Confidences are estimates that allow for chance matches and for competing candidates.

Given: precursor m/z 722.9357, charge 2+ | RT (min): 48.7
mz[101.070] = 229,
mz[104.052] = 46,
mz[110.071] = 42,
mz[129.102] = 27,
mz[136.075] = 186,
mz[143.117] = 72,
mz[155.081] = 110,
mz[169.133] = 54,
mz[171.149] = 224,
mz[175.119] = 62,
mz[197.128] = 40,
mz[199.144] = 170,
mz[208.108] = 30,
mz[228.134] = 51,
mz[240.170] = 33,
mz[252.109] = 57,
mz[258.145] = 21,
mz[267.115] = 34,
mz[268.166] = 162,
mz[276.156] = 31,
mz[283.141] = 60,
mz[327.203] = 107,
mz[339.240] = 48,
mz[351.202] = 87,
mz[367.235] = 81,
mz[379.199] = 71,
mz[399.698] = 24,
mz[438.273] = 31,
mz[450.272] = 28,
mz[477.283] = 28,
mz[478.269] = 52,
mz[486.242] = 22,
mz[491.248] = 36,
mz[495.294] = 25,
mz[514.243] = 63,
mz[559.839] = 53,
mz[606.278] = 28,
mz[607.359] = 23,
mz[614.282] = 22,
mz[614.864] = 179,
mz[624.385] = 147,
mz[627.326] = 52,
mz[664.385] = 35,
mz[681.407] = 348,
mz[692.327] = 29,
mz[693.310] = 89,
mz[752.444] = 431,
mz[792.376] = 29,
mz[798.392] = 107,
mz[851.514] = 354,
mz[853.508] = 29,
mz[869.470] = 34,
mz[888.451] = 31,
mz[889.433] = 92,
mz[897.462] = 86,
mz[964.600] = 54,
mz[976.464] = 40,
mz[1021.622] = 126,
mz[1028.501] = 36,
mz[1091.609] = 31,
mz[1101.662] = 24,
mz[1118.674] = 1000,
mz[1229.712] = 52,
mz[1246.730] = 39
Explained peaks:
  175.119 y1 +R
  624.385 y6
  681.407 y7 +G
  752.444 y8 +A
  851.514 y9 +V
  964.600 y10 +I
  1021.622 y11 +G
  1118.674 y12 +P
  559.839 y12++
  1246.730 y13 +Q
  199.144 b2 +VV
  327.203 b3 +Q
  607.359 y6-NH3
  664.385 y7-NH3
  1229.712 y13-NH3
  171.149 a2
  155.081 internal PG
  169.133 internal PV-CO
  197.128 internal PV
  228.134 internal VQ
  268.166 internal PGI
  283.141 internal QPG
  351.202 internal PGPV
  367.235 internal PGIV
  438.273 internal PGIVA
  450.272 internal PGPVV
  495.294 internal PGIVAG
  101.070 Imm-Q
What it could be: {"VVQPGIVAGPGPVVR": "99%"}
Mods: none | Formula: C66H113N19O17 | Monoisotopic mass: 1443.8562 Da | Bonds covered: 9 of 14 | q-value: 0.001 | Protein: Alpha-2-HS-glycoprotein (AHSG, A0A6J2CBX7) | Stretches of unproven order: P10-V14

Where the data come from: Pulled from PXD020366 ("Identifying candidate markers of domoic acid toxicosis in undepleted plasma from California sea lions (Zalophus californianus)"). Sample organism: Zalophus californianus. The sample: material: plasma, undepleted. Proteins were digested with trypsin. The mass spectrometer used for acquisition was Orbitrap Fusion Lumos.